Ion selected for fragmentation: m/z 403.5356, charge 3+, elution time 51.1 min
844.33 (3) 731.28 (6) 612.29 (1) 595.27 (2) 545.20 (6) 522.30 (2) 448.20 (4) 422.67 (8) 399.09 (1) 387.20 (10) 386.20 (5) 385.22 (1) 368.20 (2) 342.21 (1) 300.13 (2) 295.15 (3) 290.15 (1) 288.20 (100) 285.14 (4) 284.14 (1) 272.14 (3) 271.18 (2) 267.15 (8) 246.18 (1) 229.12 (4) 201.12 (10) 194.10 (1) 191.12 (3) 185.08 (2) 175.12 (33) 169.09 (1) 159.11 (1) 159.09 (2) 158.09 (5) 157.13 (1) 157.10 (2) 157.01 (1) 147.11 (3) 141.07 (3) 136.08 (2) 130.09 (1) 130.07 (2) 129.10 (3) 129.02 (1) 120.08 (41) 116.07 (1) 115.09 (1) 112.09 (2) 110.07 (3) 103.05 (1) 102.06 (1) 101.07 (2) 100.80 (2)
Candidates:
1. FHYFQVPDR	near certain, 99%
PTMs: none; Elemental formula: C58H77N15O14; Error: +6.2 ppm; Explained intensity: 36%; Source protein: N-acetyl-D-glucosamine kinase (NAGK, Q9UJ70); Position in protein: 189-197; Species: Homo sapiens; Observed mass: 1207.585 Da
Peak annotations:
101.07	immonium Q
110.07	immonium H
112.09	immonium R-NH3
120.08	immonium F
136.08	immonium Y
158.09	y_1-NH3
175.12	y_1
194.10	y_3++
272.14	y_2-H2O
285.14	b_2
290.15	y_2
387.20	y_3
448.20	b_3
595.27	b_4

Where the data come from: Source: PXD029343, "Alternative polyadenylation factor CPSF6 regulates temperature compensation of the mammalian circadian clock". The sample material stems from Homo sapiens. Protease for the digest: trypsin. Mass spectrometer Q Exactive HF, fragmentation HCD.